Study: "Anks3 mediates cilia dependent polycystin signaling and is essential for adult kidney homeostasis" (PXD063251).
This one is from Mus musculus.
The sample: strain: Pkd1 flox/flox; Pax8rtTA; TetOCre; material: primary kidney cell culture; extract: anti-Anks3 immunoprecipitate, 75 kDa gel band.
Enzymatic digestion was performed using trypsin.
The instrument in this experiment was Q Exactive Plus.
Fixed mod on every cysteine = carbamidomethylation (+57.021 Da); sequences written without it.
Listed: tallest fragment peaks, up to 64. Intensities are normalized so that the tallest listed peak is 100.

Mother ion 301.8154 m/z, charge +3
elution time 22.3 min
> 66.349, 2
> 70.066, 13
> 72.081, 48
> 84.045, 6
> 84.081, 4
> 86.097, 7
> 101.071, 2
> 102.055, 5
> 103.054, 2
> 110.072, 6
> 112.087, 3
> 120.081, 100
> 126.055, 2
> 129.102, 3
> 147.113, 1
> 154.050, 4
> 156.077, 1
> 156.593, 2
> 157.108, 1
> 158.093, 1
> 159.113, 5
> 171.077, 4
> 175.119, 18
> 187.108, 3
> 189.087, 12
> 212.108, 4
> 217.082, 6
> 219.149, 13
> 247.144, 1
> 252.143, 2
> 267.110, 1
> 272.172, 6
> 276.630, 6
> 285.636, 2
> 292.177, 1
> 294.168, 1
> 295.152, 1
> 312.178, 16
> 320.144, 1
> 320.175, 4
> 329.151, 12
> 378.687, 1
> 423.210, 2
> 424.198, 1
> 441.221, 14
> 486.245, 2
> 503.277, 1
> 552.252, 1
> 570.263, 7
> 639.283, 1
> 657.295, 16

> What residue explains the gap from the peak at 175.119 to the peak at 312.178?
That is a gap of 137.059, so it matches histidine (H) (residue mass 137.059).

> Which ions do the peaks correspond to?
175.119 [y1 +R], 312.178 [y2 +H], 156.593 [y2++], 441.221 [y3 +E], 570.263 [y4 +E], 285.636 [y4++], 657.295 [y5 +S], 329.151 [y5++], 378.687 [y6++ +V], 247.144 [b2 +FV], 157.108 [y1-H2O], 158.093 [y1-NH3], 294.168 [y2-H2O], 295.152 [y2-NH3], 423.210 [y3-H2O], 424.198 [y3-NH3], 212.108 [y3-H2O++], 552.252 [y4-H2O], 276.630 [y4-H2O++], 639.283 [y5-H2O], 320.144 [y5-H2O++], 219.149 [a2], 159.113 [internal VS-CO], 187.108 [internal VS], 189.087 [internal SE-CO], 217.082 [internal SE], 267.110 [internal EH], 72.081 [imm V], 84.045 [imm E-H2O], 102.055 [imm E], 110.072 [imm H], 112.087 [imm R-NH3], 120.081 [imm F]

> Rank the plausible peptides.
  FVSEEHR (prob. 99%)

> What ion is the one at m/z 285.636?
The annotation at m/z 285.636 is y4++, which stands for the last 4 residues (EEHR), charge 2+.

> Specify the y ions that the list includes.
y1, y2, y3, y4, y5 and y6.